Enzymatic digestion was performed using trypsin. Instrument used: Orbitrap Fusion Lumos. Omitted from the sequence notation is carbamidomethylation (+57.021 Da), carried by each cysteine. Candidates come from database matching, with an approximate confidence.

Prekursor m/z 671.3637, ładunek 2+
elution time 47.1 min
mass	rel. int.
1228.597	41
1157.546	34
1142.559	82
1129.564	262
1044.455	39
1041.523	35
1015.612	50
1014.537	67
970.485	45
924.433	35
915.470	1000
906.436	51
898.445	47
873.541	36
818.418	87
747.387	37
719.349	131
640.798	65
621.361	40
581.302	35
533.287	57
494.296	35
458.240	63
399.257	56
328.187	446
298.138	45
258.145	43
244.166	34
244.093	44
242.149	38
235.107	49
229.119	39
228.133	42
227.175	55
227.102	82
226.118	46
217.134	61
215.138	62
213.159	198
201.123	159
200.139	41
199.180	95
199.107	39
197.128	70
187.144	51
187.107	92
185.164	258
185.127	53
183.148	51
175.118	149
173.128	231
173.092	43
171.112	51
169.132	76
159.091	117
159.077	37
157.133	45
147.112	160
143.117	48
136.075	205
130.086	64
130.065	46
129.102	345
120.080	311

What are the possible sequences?
IVDVPVGEGMLGR 0.99

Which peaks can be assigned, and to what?
143.117  int(LG-CO)
169.132  int(VP-CO)
171.112  int(LG)
175.118  y(1)
185.164  a(2)
197.128  int(VP)
213.159  b(2)
244.093  int(GEG)
328.187  b(3)
458.240  y(9)(2+)
533.287  y(5)
719.349  y(7)
818.418  y(8)
898.445  y(9)-NH3
915.470  y(9)
1014.537  y(10)
1129.564  y(11)

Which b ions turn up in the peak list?
b2 and b3.

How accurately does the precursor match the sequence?
Calc. m/z 671.3634, error +0.5 ppm.